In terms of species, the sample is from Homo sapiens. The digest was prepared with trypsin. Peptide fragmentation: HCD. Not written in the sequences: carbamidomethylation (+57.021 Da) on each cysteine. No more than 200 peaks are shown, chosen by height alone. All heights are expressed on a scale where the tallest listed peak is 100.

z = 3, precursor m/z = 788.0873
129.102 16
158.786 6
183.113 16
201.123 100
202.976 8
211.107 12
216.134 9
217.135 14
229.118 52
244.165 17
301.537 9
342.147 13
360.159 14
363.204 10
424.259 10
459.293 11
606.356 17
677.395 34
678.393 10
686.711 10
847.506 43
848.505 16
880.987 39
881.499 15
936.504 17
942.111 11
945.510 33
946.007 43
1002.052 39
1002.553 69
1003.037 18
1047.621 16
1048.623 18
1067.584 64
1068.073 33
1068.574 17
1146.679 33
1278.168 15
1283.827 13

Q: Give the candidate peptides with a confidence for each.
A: {"EVMLENYSHLVSLGIAFSKPK": "99%"}

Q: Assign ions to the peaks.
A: 129.102 y1-H2O; 201.123 a2; 211.107 b2-H2O; 216.134 internal SK; 229.118 b2; 244.165 y2; 342.147 b3-H2O; 360.159 b3; 363.204 internal FSK; 424.259 y8 2+; 459.293 y4; 606.356 y5; 677.395 y6; 678.393 y6 isotope; 847.506 y8; 848.505 y8 isotope; 880.987 y16 2+; 936.504 y17-H2O 2+; 945.510 y17 2+; 946.007 y17 2+ isotope; 1002.052 y18 2+; 1002.553 y18 2+ isotope; 1047.621 y10; 1048.623 y10 isotope; 1067.584 y19 2+; 1146.679 y11